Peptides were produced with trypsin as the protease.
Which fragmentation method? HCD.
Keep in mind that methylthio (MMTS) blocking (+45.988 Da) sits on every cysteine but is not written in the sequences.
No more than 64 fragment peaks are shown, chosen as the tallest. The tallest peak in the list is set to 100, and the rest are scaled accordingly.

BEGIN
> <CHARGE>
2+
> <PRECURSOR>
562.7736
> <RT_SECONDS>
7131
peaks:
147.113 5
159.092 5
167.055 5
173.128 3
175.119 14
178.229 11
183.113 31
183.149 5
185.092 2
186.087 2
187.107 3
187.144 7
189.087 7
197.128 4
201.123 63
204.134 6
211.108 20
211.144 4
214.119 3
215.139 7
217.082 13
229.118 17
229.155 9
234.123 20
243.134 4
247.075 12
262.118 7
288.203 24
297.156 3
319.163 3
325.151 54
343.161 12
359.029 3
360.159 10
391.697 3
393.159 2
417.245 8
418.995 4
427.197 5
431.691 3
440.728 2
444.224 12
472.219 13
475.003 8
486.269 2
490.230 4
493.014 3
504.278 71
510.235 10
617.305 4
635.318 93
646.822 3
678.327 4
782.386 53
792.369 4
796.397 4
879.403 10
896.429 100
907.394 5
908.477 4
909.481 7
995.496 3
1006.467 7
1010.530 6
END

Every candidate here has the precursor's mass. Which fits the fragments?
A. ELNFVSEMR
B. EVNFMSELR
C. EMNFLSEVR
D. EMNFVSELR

B, that is, EVNFMSELR. Matched b and y ion counts: 3 for A, 12 for B, 2 for C and 5 for D.

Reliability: secure, 99%
Peaks accounted for: 175.119 -> y1, 189.087 -> int. SE-CO, 201.123 -> a2, 211.108 -> b2-H2O, 214.119 -> int. VN, 215.139 -> int. EL-CO, 217.082 -> int. SE, 229.118 -> b2, 234.123 -> int. NF-CO, 243.134 -> int. EL, 262.118 -> int. NF, 288.203 -> y2, 325.151 -> b3-H2O, 343.161 -> b3, 391.697 -> y6++, 393.159 -> int. NFM, 417.245 -> y3, 472.219 -> b4-H2O, 486.269 -> y4-H2O, 490.230 -> b4, 504.278 -> y4, 617.305 -> y5-H2O, 635.318 -> y5, 782.386 -> y6, 879.403 -> y7-NH3, 896.429 -> y7, 995.496 -> y8